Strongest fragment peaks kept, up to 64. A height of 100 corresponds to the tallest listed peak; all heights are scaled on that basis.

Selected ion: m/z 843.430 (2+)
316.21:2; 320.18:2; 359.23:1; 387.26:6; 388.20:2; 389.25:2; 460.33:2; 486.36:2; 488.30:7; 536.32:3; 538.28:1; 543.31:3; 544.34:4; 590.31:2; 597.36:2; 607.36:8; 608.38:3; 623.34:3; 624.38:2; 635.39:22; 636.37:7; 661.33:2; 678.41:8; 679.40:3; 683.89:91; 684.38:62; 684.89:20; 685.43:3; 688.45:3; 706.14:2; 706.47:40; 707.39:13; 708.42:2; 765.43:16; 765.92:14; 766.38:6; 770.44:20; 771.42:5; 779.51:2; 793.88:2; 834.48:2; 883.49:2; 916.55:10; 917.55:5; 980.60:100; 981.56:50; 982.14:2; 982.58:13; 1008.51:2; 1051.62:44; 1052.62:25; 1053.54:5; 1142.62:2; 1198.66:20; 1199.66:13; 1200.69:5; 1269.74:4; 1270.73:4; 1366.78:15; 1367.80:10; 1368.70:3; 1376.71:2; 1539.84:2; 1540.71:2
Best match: VGYPAFAPLPESFYK
Est. probability: 99%
Modified residues: none | Formula: C84H116N16O21 | Matched intensity: 75% | Bond coverage: 10 of 14 | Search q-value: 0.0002 | Organism: Bifidobacterium longum | Measured neutral mass: 1684.845 Da | Residues the ladder does not order: V1-G2, P8-L9, P10-E11, S12-F13
Annotation:
320.18,b3
488.30,b5
544.34,y4
607.36,a6
635.39,b6
636.37,b6 isotope
678.41,a7
683.89,y12 2+
688.45,b7-H2O
706.47,b7
707.39,b7 isotope
765.43,y13 2+
770.44,y6
771.42,y6 isotope
834.48,precursor-H2O 2+
916.55,b9
917.55,b9 isotope
980.60,y8
981.56,y8 isotope
1051.62,y9
1052.62,y9 isotope
1142.62,b11
1198.66,y10
1199.66,y10 isotope
1269.74,y11
1270.73,y11 isotope
1366.78,y12
1367.80,y12 isotope
1376.71,b13
1539.84,b14
1540.71,b14 isotope

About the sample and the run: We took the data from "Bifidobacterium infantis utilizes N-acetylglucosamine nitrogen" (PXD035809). The study covers Bifidobacterium longum subsp. infantis and Bifidobacterium longum subsp. infantis ATCC 15697 = JCM 1222 = DSM 20088. Sample conditions: strain: ATCC 15697 (UMA 272); material: cells; medium: modified MRS with L-cysteine 0.03% only; time: mid-exponential phase. Protease: trypsin. The experiment used Orbitrap Fusion as its mass spectrometer. Expect fragment mass errors of up to 0.5 m/z.